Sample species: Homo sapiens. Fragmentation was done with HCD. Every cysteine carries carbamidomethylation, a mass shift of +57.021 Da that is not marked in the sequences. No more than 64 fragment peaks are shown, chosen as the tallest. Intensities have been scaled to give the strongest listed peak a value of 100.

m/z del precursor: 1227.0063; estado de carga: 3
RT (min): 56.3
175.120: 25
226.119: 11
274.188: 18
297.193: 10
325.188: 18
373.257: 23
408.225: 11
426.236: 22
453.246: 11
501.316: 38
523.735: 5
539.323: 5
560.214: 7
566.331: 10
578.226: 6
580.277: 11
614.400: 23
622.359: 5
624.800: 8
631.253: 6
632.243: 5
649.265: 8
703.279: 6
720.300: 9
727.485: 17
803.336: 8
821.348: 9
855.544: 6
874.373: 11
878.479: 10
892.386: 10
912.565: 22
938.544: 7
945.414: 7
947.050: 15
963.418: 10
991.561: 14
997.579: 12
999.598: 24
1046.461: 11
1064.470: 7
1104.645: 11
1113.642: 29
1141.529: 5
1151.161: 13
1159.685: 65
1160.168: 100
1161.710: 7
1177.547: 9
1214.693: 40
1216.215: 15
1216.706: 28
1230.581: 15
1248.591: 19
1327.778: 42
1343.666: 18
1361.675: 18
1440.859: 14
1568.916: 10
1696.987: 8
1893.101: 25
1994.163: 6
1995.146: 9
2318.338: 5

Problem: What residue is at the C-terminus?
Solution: R (arginine).

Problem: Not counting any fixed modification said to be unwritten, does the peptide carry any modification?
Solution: Yes, the following: oxidation on M4.

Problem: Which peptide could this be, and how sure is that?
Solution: ASNM(ox)SAAATAATLALPAGVTPVQQILTNSGQLLQVVR (very high, 99%)

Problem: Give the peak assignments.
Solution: y1 = 175.120 | internal PAG = 226.119 | y2 = 274.188 | internal PVQ = 325.188 | y3 = 373.257 | internal TPVQ = 426.236 | internal PVQQ = 453.246 | y4 = 501.316 | b6-H2O = 560.214 | internal PVQQI = 566.331 | b6 = 578.226 | y5 = 614.400 | b7-H2O = 631.253 | b7-NH3 = 632.243 | b7 = 649.265 | b8-NH3 = 703.279 | b8 = 720.300 | y6 = 727.485 | b9-H2O = 803.336 | b9 = 821.348 | y7 = 855.544 | b10-H2O = 874.373 | b10 = 892.386 | y8 = 912.565 | y17-NH3²⁺ = 938.544 | b11-H2O = 945.414 | y17²⁺ = 947.050 | b11 = 963.418 | y18²⁺ = 997.579 | y9 = 999.598 | b12-H2O = 1046.461 | b12 = 1064.470 | y10 = 1113.642 | y22-NH3²⁺ = 1151.161 | b13 = 1177.547 | y11 = 1214.693 | y23²⁺ = 1216.215 | b14-H2O = 1230.581 | b14 = 1248.591 | y12 = 1327.778 | b15-H2O = 1343.666 | b15 = 1361.675 | y13 = 1440.859 | y14 = 1568.916 | y15 = 1696.987 | y17 = 1893.101 | y22 = 2318.338